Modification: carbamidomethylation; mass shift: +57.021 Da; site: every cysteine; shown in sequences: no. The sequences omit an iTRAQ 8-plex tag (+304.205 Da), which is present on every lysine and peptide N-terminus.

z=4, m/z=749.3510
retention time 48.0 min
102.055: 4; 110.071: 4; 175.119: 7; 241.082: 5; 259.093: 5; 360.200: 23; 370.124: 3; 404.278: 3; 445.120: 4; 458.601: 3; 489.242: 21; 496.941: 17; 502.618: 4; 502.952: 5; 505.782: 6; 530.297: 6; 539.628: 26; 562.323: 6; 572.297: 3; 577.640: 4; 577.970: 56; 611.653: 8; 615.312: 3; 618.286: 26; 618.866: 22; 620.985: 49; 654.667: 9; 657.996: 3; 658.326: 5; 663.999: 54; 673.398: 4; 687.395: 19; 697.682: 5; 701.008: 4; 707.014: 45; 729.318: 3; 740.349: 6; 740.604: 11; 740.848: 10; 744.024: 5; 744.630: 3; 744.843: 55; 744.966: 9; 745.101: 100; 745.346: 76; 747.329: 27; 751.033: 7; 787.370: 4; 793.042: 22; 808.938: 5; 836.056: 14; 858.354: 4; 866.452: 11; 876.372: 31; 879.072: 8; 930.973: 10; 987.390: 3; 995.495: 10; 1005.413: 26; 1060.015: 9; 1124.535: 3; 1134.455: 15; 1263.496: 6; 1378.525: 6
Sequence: VTSFRDLIHDQDEEEEEEEGQR
Reliability: 99%
Other candidates: nothing close
Modifications: only the fixed ones
Monoisotopic mass: 2993.3793 Da
Precursor error: -1.5 ppm
Backbone bonds with an ion: 16 of 21
Peak assignments: 102.06 (immonium E), 110.07 (immonium H), 175.12 (y1), 241.08 (int(EE-18)), 259.09 (int(EE)), 360.20 (y3), 404.28 (b1), 458.60 (b9^3+), 489.24 (y4), 496.94 (b10^3+), 505.78 (b6^2+), 539.63 (b11^3+), 562.32 (b7^2+), 577.97 (b12^3+), 618.29 (y5), 618.87 (b8^2+), 620.99 (b13^3+), 664.00 (b14^3+), 687.40 (b9^2+), 707.01 (b15^3+), 729.32 (y6-18), 744.84 (parent-18^4+), 745.10 (parent-17^4+), 745.35 (parent-17^4+ isotope), 747.33 (y6), 793.04 (b17^3+), 808.94 (b11^2+), 836.06 (b18^3+), 858.35 (y7-18), 866.45 (b12^2+), 876.37 (y7), 879.07 (b19^3+), 930.97 (b13^2+), 995.50 (b14^2+), 1005.41 (y8), 1060.02 (b15^2+), 1124.54 (b16^2+), 1134.46 (y9), 1263.50 (y10), 1378.53 (y11)

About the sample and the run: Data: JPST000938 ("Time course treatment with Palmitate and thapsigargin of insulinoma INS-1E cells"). Sample: Rattus rattus. Sample conditions: material: INS-1E insulinoma cells; strain: INS-1E. Cleavage enzyme: trypsin. Run on LTQ Orbitrap Velos, fragmented with HCD.